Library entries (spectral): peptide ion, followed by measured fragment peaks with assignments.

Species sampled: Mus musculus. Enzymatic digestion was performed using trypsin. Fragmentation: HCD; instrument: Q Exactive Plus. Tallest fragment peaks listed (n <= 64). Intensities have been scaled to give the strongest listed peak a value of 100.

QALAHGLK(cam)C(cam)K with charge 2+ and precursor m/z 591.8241
84.045 13 immonium Q-NH3
84.081 38 immonium K-NH3
86.097 50 immonium L/I
101.071 11 a(1)
102.055 14
110.071 40 immonium H
112.051 55
115.087 12
129.102 52 y(1)-H2O
130.086 15 y(1)-NH3
133.043 13 immonium C(cam)
136.062 15
136.076 13
141.102 9
143.081 11
147.112 28 y(1)
155.081 11
156.077 11
169.097 9
172.108 9 a(2)
175.119 38
179.048 100
182.092 10 b(2)-H2O
185.164 23
186.123 14
199.108 9
200.103 12 b(2)
201.086 17
213.159 36
216.098 12
226.082 9
226.119 9
250.084 10
272.171 13
276.166 22
284.197 19
290.080 42
290.144 20
296.160 18 b(3)-NH3
307.143 18 y(2)
308.091 19
313.188 11 b(3)
341.148 10
379.127 29
400.216 15 y(6)++
424.254 39
457.253 12
470.236 15
476.261 29
492.262 10 y(3)
528.288 21
569.792 10
573.275 9
574.287 12
582.818 24 precursor-H2O++
583.315 48 precursor-NH3++
599.321 12
656.396 10
662.364 23 y(5)
713.366 13
714.359 9
799.422 23 y(6)
870.460 12 y(7)
939.463 16
Certainty: 90%